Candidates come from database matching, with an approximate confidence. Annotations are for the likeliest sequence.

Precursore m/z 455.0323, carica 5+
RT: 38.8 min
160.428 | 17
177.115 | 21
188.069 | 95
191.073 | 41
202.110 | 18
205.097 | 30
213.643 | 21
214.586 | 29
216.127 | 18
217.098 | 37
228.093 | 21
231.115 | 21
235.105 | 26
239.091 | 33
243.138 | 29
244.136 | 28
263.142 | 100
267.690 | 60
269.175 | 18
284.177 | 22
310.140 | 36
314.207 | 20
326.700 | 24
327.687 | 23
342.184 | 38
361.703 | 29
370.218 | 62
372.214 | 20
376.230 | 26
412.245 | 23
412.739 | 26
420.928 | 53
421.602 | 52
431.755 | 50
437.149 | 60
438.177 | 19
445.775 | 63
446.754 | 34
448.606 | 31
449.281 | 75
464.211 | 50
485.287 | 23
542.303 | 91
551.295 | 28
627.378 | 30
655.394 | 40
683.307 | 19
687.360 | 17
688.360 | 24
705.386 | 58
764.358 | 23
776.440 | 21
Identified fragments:
mz,ion
263.14,y2 +PF
683.31,y12²⁺
244.14,b2 +SR
485.29,b4 +QL
542.30,b5 +G
655.39,b6 +L
551.30,b11-NH3²⁺
Sequences that fit:
* SRQLGLPGPPDVPDHAAYHPF (prob. 90%)
Elemental formula: C104H151N29O29; Mass error: +0.8 ppm; Protein match: Inter-alpha-trypsin inhibitor heavy chain H4 (ITIH4, Q14624); Position in protein: 667-687; Stretches of unproven order: S1-R2, Q3-L4, P7-P9, P10-H19, P20-F21

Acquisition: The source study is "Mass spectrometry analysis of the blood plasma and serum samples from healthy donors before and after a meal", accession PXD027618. Organism(s): Homo sapiens. Sample conditions: material: blood serum; clinical group: healthy; extract: endogenous peptides (below 10 kDa ultrafiltrate, C18 desalted). No enzymatic digestion preceded the measurement of these peptides. Instrument for these spectra: Q Exactive HF.